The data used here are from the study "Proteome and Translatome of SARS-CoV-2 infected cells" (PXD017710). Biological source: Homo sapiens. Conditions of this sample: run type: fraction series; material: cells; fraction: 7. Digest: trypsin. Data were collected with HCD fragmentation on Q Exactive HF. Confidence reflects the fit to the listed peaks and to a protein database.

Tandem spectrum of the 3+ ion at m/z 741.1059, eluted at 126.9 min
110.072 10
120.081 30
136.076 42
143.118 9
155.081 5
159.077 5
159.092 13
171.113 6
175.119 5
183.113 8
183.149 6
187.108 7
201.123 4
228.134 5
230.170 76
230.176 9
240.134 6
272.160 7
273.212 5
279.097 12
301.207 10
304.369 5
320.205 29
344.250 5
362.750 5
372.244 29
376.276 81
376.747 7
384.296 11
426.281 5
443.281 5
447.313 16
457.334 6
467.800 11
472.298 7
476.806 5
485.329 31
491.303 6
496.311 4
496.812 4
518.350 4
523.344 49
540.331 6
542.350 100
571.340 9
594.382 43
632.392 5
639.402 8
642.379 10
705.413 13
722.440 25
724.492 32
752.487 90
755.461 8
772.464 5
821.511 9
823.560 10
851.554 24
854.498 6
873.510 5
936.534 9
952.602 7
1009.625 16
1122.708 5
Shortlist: {"(tmt)-AALGPLVTGLYDVQAFK(tmt)": 0.99}
Mods: a TMT 6/10/11-plex tag on the N-terminus and a TMT 6/10/11-plex tag on K17 | Chemical formula: C99[13C]8H171N21[15N]2O27 | Calculated mass: 2220.2924 Da | Precursor error: +1.6 ppm | Explained intensity: 78% | Backbone bonds with an ion: 16 of 16 | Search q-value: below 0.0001 | From protein: Uridine 5'-monophosphate synthase (UMPS, P11172) | Protein positions: 6-22 | Organism: Homo sapiens | Measured neutral mass: 2220.296 Da | Order not fixed by the main ion series: none
Assignments:
- b4, 542.35
- b6, 752.49
- y1, 376.28
- tag ion, 230.17
- y2, 523.34
- y3, 594.38
- imm Y, 136.08
- a6, 724.49
- b3, 485.33
- imm F, 120.08
- b2, 372.24
- y4, 722.44
- b7, 851.55
- b9, 1009.63
- y4-NH3, 705.41
- int. YD, 279.10
- b1, 301.21
- a7, 823.56
- y6, 936.53
- int. LG-CO, 143.12
- y5, 821.51
- int. VT-H2O, 183.11
- b5, 639.40
- int. TGL, 272.16
- b8, 952.60
- a3, 457.33
- int. LG, 171.11
- a1, 273.21
- int. GP, 155.08
- int. VQ, 228.13
- a2, 344.25
- b10, 1122.71
- int. TG, 159.08
- int. VT, 201.12